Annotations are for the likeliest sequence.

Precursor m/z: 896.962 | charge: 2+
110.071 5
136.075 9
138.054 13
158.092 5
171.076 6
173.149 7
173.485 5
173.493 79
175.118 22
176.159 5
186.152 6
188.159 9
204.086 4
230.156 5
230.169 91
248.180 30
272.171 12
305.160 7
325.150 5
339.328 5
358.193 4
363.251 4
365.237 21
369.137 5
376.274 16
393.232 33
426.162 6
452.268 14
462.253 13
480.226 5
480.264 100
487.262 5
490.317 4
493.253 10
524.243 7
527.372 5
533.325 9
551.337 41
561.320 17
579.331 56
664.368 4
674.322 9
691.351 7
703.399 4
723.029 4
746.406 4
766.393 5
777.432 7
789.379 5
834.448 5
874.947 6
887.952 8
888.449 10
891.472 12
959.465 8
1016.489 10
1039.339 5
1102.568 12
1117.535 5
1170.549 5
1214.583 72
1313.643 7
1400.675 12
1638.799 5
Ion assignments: 175.12: y(1)+ +R | 493.25: y(4)+ +GNF | 691.35: y(6)+ +PT | 959.47: y(9)+ +GPN | 1016.49: y(10)+ +G | 1117.54: y(11)+ +T | 1214.58: y(12)+ +P | 1313.64: y(13)+ +V | 1400.68: y(14)+ +S | 393.23: b(1)+ +(tmt)-Y | 480.26: b(2)+ +S | 579.33: b(3)+ +V | 777.43: b(5)+ +PT | 834.45: b(6)+ +G | 891.47: b(7)+ +G | 1102.57: b(9)+ +PN | 158.09: y(1)-NH3+ | 305.16: y(2)-NH3+ | 674.32: y(6)-NH3+ | 462.25: b(2)-H2O+ | 561.32: b(3)-H2O+ | 365.24: a(1)+ | 452.27: a(2)+ | 551.34: a(3)+ | 887.95: precursor-H2O++ | 888.45: precursor-NH3++ | 524.24: internal PTGGPN | 136.08: Imm-Y | 230.17: tag ion
Hits:
#1 (tmt)-YSVPTGGPNPTGNFR: near certain
Modified residues: a TMT 6/10/11-plex tag on the N-terminus | Bonds covered: 10 of 14 | Measured neutral mass: 1791.909 Da | Stretches of unproven order: P8-N9, P10-T11, G12-F14

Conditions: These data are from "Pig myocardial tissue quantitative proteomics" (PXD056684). The analysed material came from Sus scrofa domesticus. Sample details: strain: Large White; material: myocardial tissue. The proteins were cleaved with trypsin. Acquired on Orbitrap Fusion with HCD.